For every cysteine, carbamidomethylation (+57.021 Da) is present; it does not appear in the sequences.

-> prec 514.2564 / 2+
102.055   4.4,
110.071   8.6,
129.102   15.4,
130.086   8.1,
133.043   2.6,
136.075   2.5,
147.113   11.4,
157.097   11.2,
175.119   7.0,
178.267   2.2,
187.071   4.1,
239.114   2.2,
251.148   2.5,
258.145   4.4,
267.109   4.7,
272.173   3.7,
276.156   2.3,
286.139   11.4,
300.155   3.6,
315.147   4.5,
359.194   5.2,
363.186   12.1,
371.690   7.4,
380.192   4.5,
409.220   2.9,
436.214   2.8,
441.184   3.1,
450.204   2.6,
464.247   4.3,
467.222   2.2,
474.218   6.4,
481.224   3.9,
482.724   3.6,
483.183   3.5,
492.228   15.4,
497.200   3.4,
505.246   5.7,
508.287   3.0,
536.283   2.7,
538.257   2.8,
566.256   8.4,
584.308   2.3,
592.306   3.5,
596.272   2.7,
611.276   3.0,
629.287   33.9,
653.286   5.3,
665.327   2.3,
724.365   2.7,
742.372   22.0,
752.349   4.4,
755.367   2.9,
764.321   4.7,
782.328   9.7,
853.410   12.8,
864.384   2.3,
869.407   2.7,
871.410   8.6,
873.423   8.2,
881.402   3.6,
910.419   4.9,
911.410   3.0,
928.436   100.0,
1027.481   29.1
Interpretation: VGELHESEK
Conf.: firm
Elemental formula: C43H70N12O17 | Precursor mass error: +0.1 ppm | Intensity explained: 74% | Backbone bonds with an ion: 8 of 8 | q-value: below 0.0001 | From protein: Cytochrome b5 (g.13528, A0A1B6EX76) | Residues whose order the peaks leave open: none
Fragment annotation: Imm-E = 102.055 | Imm-H = 110.071 | a2 = 129.102 | y1-NH3 = 130.086 | y1 = 147.113 | b2 = 157.097 | int. GE = 187.071 | int. HE-CO = 239.114 | int. LH = 251.148 | a3 = 258.145 | int. HE = 267.109 | y2 = 276.156 | b3 = 286.139 | int. GEL = 300.155 | y5(2+) = 315.147 | y3 = 363.186 | y6(2+) = 371.690 | int. ELH = 380.192 | y7(2+) = 436.214 | int. LHES = 467.222 | y4-H2O = 474.218 | int. HESE = 483.183 | y4 = 492.228 | precursor-H2O(2+) = 505.246 | a5 = 508.287 | b5 = 536.283 | y5-H2O = 611.276 | y5 = 629.287 | b6 = 665.327 | y6-H2O = 724.365 | y6 = 742.372 | b7 = 752.349 | y7-H2O = 853.410 | y7 = 871.410 | b8 = 881.402 | y8-H2O = 910.419 | y8-NH3 = 911.410 | y8 = 928.436

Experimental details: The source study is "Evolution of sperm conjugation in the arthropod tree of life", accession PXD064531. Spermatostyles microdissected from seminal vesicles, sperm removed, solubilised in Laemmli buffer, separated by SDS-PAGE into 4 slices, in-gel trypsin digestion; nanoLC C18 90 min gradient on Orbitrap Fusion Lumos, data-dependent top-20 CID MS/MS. Experimental condition: organism: Cuerna striata; material: spermatostyles (pooled from several males); extract: SDS-PAGE gel slice, in-gel tryptic digest; fraction: gel slice 4. Enzyme: trypsin. The experiment used Orbitrap Fusion Lumos as its mass spectrometer.